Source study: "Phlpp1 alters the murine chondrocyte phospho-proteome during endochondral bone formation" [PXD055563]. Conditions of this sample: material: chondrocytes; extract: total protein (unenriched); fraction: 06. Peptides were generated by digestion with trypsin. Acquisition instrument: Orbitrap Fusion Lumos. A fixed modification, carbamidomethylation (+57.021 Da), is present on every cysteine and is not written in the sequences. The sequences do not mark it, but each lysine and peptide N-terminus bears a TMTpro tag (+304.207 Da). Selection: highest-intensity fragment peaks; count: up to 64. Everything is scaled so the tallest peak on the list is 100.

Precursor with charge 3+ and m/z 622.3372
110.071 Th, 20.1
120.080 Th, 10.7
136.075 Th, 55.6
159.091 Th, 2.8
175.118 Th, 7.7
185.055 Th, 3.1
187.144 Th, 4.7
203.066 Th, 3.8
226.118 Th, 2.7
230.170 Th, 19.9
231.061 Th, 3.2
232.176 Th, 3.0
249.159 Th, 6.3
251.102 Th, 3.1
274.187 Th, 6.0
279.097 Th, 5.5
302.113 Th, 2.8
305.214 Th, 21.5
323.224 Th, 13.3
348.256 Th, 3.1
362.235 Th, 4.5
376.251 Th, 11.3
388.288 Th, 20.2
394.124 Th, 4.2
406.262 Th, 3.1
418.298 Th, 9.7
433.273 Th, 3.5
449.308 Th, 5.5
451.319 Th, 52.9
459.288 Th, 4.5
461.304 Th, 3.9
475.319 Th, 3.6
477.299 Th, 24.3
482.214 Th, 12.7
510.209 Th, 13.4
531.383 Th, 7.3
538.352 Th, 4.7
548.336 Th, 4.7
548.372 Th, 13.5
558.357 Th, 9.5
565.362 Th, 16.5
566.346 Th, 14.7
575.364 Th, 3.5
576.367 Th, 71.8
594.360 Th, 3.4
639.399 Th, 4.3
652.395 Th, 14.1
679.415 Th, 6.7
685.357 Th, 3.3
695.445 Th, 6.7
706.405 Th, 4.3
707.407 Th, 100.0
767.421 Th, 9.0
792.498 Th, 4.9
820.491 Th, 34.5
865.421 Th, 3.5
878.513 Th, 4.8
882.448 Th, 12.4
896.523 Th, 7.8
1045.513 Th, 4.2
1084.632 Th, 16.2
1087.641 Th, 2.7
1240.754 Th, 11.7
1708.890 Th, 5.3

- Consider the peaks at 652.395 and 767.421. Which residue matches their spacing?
  A difference of 115.026 is observed; it matches aspartate (D), residue mass 115.027.

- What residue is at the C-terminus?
  Lysine, K.

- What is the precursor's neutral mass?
  (m/z − 1.00728) × 3 = 1863.990 Da.

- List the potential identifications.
  1. ATVMLYDDSNK (prob. 0.99)

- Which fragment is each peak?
  b4 707.407
b3 576.367
Imm-Y 136.075
y1 451.319
b5 820.491
b2 477.299
tag ion 305.214
y2 565.362
y3 652.395
a3 548.372
y5 882.448
b1 376.251
b3-H2O 558.357
y4 767.421
a4 679.415
int(YD) 279.097
a2 449.308
a5 792.498
y2-NH3 548.336
b2-H2O 459.288
int(YDD) 394.124
y6 1045.513
int(DS) 203.066
y5-NH3 865.421
int(DD) 231.061
int(YD-CO) 251.102
int(DS-H2O) 185.055
a1 348.256

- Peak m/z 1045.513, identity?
  The ion y6 gives the peak at m/z 1045.513; it corresponds to the last 6 residues (YDDSNK), charge 1+.

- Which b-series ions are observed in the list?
  b1, b2, b3, b4 and b5.